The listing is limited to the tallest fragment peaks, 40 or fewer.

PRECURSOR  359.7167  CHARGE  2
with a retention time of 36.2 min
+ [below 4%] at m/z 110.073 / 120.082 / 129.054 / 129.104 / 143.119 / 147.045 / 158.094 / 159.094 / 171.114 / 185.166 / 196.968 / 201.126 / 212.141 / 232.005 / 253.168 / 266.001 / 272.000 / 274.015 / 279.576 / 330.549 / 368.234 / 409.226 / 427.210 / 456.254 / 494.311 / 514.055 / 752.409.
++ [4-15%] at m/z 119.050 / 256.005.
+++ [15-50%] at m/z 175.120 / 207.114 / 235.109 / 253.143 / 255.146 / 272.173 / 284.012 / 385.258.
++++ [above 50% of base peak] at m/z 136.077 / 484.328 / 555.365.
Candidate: YAVLPR
Certainty: 0.99
Modified residues: none; Chemical formula: C34H55N9O8; Theoretical neutral mass: 717.4174 Da; Precursor error: +2.1 ppm; Cleavages seen: 5 of 5; Order not fixed by the main ion series: none
Annotated peaks: 136.077 imm. Y, 484.328 y4, 555.365 y5, 207.114 a2, 235.109 b2, 385.258 y3, 255.146 y2-NH3, 272.173 y2, 175.120 y1, 158.094 y1-NH3, 368.234 y3-NH3, 171.114 internal AV, 143.119 internal AV-CO

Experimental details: organism=Homo sapiens. Peptides were produced with trypsin as the protease. How were the ions fragmented? By HCD.